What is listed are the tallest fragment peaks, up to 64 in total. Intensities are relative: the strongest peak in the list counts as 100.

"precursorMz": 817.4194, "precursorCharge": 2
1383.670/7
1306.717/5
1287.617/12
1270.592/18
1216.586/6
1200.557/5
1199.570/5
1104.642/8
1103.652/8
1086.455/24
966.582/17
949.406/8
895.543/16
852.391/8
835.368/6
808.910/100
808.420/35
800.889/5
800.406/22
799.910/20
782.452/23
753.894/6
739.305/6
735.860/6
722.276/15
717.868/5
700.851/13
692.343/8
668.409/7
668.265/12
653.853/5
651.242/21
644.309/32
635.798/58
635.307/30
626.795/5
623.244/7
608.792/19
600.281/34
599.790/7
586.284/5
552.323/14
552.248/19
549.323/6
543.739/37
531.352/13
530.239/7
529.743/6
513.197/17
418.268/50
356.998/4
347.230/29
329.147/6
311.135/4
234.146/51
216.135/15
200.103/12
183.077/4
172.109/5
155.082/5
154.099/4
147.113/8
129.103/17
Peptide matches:
* QAESDHAINHLAISK, 99%
PTMs: none | Formula: C69H112N22O24 | Theoretical neutral mass: 1632.8220 Da | Error: +1.4 ppm | Backbone bonds with an ion: 12 of 14 | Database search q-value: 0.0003 | Measured neutral mass: 1632.824 Da
Peak assignments: 129.103 y1-H2O | 147.113 y1 | 172.109 a2 | 183.077 b2-NH3 | 200.103 b2 | 216.135 y2-H2O | 234.146 y2 | 311.135 b3-H2O | 329.147 b3 | 347.230 y3 | 418.268 y4 | 513.197 b5-H2O | 531.352 y5 | 543.739 b10-NH3^2 | 552.248 b10^2 | 552.323 y10^2 | 599.790 b11-H2O^2 | 600.281 b11-NH3^2 | 608.792 b11^2 | 635.307 b12-H2O^2 | 635.798 b12-NH3^2 | 644.309 b12^2 | 651.242 b6-NH3 | 668.265 b6 | 668.409 y6 | 692.343 b13-NH3^2 | 700.851 b13^2 | 717.868 y13^2 | 722.276 b7-NH3 | 735.860 b14-NH3^2 | 739.305 b7 | 782.452 y7 | 808.420 prec-H2O^2 | 808.910 prec-NH3^2 | 835.368 b8-NH3 | 852.391 b8 | 895.543 y8 | 949.406 b9-NH3 | 966.582 y9 | 1086.455 b10-NH3 | 1216.586 b11 | 1270.592 b12-NH3 | 1287.617 b12 | 1383.670 b13-NH3

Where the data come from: The study's record names Leishmania tarentolae and Trypanosoma cruzi strain CL Brener. The protease used was trypsin. Mass spectrometer used: Q Exactive.